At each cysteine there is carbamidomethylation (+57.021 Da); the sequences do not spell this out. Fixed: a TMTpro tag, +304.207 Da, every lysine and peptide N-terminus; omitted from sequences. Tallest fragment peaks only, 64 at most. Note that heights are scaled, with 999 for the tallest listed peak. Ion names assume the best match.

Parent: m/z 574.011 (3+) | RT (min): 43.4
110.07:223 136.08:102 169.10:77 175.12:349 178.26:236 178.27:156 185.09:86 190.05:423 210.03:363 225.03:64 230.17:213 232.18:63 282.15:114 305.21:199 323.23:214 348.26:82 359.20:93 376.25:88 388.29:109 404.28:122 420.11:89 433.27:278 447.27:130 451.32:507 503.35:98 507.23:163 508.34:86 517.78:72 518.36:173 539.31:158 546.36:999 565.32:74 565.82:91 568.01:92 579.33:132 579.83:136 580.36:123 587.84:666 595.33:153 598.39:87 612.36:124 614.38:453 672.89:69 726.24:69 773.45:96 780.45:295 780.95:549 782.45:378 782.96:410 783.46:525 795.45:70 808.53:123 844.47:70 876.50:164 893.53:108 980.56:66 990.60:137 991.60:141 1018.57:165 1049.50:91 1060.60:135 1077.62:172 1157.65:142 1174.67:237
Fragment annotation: 175.12 y1 +R; 359.20 y3 +PS; 612.36 y5 +PR; 893.53 y8 +PAL; 447.27 y8^2+; 980.56 y9 +S; 1077.62 y10 +P; 539.31 y10^2+; 1174.67 y11 +P; 587.84 y11^2+; 672.89 y13^2+ +GL; 376.25 b1 +A; 433.27 b2 +G; 546.36 b3 +L; 595.33 y5-NH3; 876.50 y8-NH3; 1060.60 y10-NH3; 1157.65 y11-NH3; 579.33 y11-NH3^2+; 348.26 a1; 518.36 a3; 568.01 prec-H2O^3+; 282.15 int PPS; 305.21 tag ion; 579.83 y11-NH3^2+ M+1
Best match: AGLPPSPALPRPSR - 99%
Modifications: only the fixed ones
Chemical formula: C71[13C]7H131N21[15N]2O20
Calculated mass: 1719.0116 Da
Explained intensity: 41%
Source protein: Synaptopodin (Synpo, Q8CC35)
Protein's organism: Mus musculus
Residues whose order the peaks leave open: P7-L9, P10-R11, P12-S13

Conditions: The sample material stems from Mus musculus. Recorded for this sample: material: heart. Cleaved with trypsin. The measurements used Orbitrap Fusion Lumos as the mass spectrometer and HCD for fragmentation.